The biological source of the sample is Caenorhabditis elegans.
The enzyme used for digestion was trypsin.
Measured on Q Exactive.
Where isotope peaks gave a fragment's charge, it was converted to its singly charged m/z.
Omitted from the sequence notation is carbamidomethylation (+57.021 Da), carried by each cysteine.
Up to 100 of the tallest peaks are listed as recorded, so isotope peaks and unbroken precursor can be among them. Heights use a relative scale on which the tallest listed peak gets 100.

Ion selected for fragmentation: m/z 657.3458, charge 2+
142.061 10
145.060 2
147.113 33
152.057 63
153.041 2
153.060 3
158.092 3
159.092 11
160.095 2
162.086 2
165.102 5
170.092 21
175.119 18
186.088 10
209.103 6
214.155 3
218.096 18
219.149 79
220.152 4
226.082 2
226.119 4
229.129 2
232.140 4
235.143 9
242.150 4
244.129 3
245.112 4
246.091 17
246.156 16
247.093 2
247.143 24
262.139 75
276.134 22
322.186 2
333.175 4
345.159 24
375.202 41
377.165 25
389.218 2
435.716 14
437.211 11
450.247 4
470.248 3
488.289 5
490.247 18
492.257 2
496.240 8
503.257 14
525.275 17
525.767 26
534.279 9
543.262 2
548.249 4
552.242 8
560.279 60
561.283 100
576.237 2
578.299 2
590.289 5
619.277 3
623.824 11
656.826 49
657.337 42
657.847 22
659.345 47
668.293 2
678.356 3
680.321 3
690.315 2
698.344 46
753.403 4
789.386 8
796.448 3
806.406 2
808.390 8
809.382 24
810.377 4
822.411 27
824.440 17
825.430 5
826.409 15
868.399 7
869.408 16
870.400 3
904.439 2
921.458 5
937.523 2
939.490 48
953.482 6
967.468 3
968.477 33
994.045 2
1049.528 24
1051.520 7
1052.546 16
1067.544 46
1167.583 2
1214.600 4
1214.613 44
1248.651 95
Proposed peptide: VFQLQHAIDDK
Certainty: 0.99
Other candidates: nothing close
Modifications: none
Formula: C59H92N16O18
Monoisotopic mass: 1312.6776 Da
Precursor mass error: -0.4 ppm
Matched intensity: 51%
Cleavages seen: 10 of 10
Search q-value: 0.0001
Taxon: Caenorhabditis elegans
Neutral mass: 1312.677 Da
Marked peaks:
- 147.11: y1
- 209.10: int. HA
- 214.16: int. QL-CO
- 219.15: a2
- 220.15: a2 M+1
- 242.15: int. QL
- 244.13: y2-H2O
- 245.11: y2-NH3
- 247.14: b2
- 262.14: y2
- 276.13: int. FQ
- 322.19: int. HAI
- 375.20: b3
- 377.17: y3
- 389.22: int. FQL
- 437.21: int. HAID
- 450.25: int. LQHA
- 470.25: y8++
- 488.29: b4
- 490.25: y4
- 525.28: y9-H2O++
- 525.77: y9-NH3++
- 534.28: y9++
- 561.28: y5
- 698.34: y6
- 753.40: b6
- 796.45: a7
- 808.39: y7-H2O
- 809.38: y7-NH3
- 824.44: b7
- 826.41: y7
- 937.52: b8
- 939.49: y8
- 1049.53: y9-H2O
- 1052.55: b9
- 1067.54: y9
- 1167.58: b10
- 1214.61: y10